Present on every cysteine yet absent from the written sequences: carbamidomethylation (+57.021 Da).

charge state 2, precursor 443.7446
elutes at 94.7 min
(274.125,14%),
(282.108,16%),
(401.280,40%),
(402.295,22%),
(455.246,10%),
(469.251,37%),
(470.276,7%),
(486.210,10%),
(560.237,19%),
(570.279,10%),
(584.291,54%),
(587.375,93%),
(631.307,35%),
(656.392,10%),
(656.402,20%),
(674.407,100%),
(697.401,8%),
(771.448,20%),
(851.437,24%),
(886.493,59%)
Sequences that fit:
1. DPSWIIR, 0.98
Modifications: none | Monoisotopic mass: 885.4709 Da | Precursor mass error: +4.3 ppm | Share of listed intensity explained: 46% | Bond coverage: 4 of 6 | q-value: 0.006 | Neutral mass: 885.475 Da
Matched peaks:
| m/z | ion |
|---|---|
| 282.108 | b3-H2O+ |
| 401.280 | y3+ |
| 587.375 | y4+ |
| 656.392 | y5-H2O+ |
| 674.407 | y5+ |
| 771.448 | y6+ |

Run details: The origin of the sample is Xenopus laevis. Digested with trypsin. The instrument was TripleTOF 4600.